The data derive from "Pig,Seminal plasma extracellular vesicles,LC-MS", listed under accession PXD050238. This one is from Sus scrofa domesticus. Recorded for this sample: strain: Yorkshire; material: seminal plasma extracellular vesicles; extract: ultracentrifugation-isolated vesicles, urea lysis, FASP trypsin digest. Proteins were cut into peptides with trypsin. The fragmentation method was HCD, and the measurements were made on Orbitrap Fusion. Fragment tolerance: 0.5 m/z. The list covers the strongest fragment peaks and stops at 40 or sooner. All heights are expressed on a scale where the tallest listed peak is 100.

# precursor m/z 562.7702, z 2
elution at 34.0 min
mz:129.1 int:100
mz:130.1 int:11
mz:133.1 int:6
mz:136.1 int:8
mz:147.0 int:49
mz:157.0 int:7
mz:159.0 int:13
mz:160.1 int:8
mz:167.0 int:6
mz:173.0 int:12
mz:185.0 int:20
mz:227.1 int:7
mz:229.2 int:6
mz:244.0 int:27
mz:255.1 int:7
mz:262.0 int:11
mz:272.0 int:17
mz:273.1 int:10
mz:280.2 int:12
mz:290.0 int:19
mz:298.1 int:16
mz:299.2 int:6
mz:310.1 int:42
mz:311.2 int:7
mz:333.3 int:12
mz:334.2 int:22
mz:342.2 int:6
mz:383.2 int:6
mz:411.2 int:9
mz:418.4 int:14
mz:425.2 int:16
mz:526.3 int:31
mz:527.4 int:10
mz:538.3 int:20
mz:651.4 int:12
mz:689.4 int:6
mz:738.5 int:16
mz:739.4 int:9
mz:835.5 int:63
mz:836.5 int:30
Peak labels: 129.1 y1-H2O; 136.1 imm. Y; 147.0 y1; 262.0 a2; 272.0 b2-H2O; 290.0 b2; 310.1 y2; 418.4 y7^2; 425.2 y3; 538.3 y4; 651.4 y5; 738.5 y6; 739.4 y6 13C; 835.5 y7; 836.5 y7 13C
Putative IDs:
  EC[+57.0215]PSILDYK (99%)
Modifications: carbamidomethylation on C2 | Elemental formula: C49H77N11O17S | Calculated monoisotopic mass: 1123.5220 Da | Cleavages seen: 7 of 8 | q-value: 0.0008 | Precursor neutral mass: 1123.526 Da